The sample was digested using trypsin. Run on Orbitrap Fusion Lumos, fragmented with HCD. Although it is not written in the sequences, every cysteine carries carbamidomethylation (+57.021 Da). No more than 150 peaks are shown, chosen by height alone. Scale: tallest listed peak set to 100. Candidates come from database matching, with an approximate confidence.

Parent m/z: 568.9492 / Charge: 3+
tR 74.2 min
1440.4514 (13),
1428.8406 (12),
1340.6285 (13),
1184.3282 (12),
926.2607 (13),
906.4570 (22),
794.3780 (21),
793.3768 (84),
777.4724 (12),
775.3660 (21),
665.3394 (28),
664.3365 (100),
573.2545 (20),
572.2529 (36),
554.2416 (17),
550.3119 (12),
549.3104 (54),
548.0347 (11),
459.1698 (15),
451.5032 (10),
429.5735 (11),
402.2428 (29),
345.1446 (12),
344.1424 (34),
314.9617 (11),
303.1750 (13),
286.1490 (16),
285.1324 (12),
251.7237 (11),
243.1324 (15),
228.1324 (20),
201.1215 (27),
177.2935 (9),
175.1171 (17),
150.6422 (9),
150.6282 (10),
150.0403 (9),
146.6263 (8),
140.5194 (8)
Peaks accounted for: 664.3365 is y5; 793.3768 is y6; 549.3104 is y4; 572.2529 is b5; 344.1424 is b3; 402.2428 is y3; 665.3394 is y5 iso1; 201.1215 is a2; 906.4570 is y7; 794.3780 is y6 iso1; 775.3660 is y6-H2O; 573.2545 is b5 iso1; 228.1324 is internal-LN; 554.2416 is b5-H2O; 175.1171 is y1; 286.1490 is y2-NH3; 459.1698 is internal-DDID; 243.1324 is internal-LE; 303.1750 is y2; 345.1446 is b3 iso1; 550.3119 is y4 iso1
Proposed peptides:
1) IDDIDLNLEDFVQR: 0.99
Modifications: none
Formula: C74H117N19O27
Calculated monoisotopic mass: 1703.8366 Da
Matched intensity: 76%
Observed mass: 1703.826 Da
Order taken from the database: I1-D3, I4-D5, L6-N7